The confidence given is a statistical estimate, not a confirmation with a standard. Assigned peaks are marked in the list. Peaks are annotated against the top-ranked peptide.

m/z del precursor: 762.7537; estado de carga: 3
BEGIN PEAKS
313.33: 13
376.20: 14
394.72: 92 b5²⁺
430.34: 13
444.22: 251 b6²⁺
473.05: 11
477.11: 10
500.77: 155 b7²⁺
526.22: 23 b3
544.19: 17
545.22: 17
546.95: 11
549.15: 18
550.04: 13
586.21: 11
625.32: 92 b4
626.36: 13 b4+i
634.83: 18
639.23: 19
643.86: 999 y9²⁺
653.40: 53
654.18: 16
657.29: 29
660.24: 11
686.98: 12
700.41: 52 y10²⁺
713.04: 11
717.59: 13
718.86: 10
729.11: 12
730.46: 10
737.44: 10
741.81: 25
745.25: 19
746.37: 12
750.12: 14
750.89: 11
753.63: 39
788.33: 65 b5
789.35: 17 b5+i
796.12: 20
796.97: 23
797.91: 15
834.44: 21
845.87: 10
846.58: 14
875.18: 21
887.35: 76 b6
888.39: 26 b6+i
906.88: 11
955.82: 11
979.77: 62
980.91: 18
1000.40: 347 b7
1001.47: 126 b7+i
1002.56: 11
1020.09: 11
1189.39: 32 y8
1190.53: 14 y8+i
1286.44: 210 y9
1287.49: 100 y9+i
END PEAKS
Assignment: [TMT6plex]-APQVYVLPPPEEEMTK[TMT6plex]
Certainty: 0.99
Not ruled out: none in contention
Modified residues: a TMT 6/10/11-plex tag on the N-terminus and a TMT 6/10/11-plex tag on K16
Elemental formula: C99[13C]8H170N20[15N]2O30S
Mass error: +0.4 ppm
Cleavages seen: 6 of 15
Measured neutral mass: 2285.239 Da
Residues whose order the peaks leave open: A1-Q3, P9-K16

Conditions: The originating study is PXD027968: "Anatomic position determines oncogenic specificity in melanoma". Sample origin: Homo sapiens. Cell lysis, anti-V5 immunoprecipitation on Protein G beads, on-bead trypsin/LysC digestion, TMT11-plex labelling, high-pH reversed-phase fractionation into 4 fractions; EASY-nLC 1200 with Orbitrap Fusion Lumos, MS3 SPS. Conditions of this sample: strain: WM3918; material: melanoma cells; genotype: CRKL overexpression; extract: anti-V5 immunoprecipitation; multiplexed groups: V5-tagged CRKL bait (6 replicates) and untagged CRKL control (5 replicates). Digestion enzyme: trypsin. The measurements used Orbitrap Fusion Lumos as the mass spectrometer and CID for fragmentation. Fragment masses are of low resolution, good to about 0.5 m/z.